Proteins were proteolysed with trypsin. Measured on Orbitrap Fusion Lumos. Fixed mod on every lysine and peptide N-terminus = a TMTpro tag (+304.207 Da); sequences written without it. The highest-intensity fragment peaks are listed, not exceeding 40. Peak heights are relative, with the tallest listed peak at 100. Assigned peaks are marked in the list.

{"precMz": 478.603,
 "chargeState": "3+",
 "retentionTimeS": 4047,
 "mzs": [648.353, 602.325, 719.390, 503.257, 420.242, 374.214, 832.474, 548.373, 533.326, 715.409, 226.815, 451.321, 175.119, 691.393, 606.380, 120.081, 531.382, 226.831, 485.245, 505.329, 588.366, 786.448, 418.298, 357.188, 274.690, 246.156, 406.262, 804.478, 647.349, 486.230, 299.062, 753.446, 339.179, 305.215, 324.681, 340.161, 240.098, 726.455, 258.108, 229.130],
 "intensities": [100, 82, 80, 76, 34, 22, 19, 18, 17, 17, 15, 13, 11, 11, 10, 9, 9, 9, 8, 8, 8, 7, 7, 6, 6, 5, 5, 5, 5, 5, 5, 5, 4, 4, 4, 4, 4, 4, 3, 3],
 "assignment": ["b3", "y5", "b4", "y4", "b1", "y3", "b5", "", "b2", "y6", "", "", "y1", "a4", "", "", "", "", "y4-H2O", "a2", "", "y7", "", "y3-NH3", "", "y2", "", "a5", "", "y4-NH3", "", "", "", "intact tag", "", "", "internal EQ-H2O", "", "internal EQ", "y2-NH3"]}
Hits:
1. DIDALVEQAR: very high
Chemical formula: C55[13C]7H105N15[15N]2O21 | Monoisotopic mass: 1432.7846 Da | Intensity explained: 79% | Neutral mass: 1432.787 Da | Order taken from the database: none